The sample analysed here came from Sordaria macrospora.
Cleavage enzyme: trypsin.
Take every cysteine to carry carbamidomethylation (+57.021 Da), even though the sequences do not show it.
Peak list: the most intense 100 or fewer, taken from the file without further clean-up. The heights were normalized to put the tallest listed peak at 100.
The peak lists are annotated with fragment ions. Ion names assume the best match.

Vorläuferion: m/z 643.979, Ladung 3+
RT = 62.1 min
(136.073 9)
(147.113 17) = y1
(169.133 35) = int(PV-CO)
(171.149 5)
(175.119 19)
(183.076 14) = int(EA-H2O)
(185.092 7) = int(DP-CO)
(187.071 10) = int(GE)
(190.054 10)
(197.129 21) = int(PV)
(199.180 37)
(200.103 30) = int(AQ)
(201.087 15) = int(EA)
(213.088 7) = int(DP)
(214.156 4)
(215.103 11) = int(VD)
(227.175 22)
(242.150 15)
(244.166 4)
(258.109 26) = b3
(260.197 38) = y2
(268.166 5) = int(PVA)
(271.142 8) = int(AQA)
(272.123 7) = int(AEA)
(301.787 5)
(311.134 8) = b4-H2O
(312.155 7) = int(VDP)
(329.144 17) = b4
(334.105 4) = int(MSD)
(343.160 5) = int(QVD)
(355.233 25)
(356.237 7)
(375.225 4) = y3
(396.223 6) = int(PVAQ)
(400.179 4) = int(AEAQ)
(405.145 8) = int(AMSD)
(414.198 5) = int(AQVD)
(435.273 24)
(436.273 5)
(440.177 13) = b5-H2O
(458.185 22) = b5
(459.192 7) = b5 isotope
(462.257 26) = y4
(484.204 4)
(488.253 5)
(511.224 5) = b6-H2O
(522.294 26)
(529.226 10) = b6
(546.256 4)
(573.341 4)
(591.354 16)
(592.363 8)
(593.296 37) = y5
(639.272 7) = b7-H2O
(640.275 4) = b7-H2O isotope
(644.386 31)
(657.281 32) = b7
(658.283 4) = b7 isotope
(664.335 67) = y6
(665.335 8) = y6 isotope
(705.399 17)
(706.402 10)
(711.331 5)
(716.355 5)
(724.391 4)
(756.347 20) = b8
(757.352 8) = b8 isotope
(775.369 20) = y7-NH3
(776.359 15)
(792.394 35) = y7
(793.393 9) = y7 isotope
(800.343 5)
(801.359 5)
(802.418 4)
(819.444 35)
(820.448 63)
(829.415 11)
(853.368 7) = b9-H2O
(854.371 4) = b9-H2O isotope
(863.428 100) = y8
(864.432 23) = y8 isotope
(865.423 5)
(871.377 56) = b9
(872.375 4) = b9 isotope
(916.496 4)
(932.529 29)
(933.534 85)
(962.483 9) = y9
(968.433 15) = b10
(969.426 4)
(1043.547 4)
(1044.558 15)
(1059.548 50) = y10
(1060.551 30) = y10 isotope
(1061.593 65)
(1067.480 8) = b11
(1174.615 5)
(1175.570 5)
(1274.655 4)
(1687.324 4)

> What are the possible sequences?
AGEAEAQVDPVAQAMSDIK (firm, 98%)
Likely co-fragmented peptide: LLQINNGVFIR (2+), giving 175.12 y1, 227.18 b2, 355.23 b3, 435.27 y3, 705.40 y6, 819.44 y7, 932.53 y8